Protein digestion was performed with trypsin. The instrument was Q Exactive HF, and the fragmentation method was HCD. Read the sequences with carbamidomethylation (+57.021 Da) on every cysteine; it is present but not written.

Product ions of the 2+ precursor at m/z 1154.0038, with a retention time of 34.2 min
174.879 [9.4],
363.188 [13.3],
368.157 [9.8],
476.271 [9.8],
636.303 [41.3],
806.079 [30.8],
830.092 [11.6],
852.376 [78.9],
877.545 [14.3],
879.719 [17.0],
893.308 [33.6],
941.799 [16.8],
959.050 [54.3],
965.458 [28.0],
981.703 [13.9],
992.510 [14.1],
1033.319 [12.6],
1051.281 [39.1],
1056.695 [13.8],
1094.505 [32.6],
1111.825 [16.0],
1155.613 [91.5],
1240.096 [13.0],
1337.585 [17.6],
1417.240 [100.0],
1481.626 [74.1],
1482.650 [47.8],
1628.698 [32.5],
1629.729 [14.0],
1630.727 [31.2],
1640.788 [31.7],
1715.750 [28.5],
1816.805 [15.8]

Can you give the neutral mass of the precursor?
A neutral mass of 2305.993 Da follows from (m/z − 1.00728) × 2.

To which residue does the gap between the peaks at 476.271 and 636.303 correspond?
Difference 160.032, in line with cysteine (C) with carbamidomethylation (residue mass 160.031).

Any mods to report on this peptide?
No, none.

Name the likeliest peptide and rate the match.
1. SSTSGATSFGSNEEISECLSEK, near certain

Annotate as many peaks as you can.
363.188 y3; 476.271 y4; 636.303 y5; 852.376 y7; 965.458 y8; 1094.505 y9; 1337.585 y11; 1481.626 y13; 1628.698 y14; 1715.750 y15; 1816.805 y16

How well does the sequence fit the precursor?
Since the calculated m/z is 1154.0001, the error works out to +3.2 ppm.

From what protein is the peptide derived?
Centrosome-associated protein 350 (CEP350, Q5VT06), residues 2421 to 2442.

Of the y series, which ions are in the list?
y3, y4, y5, y7, y8, y9, y11, y13, y14, y15 and y16.

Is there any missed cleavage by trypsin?
There are none.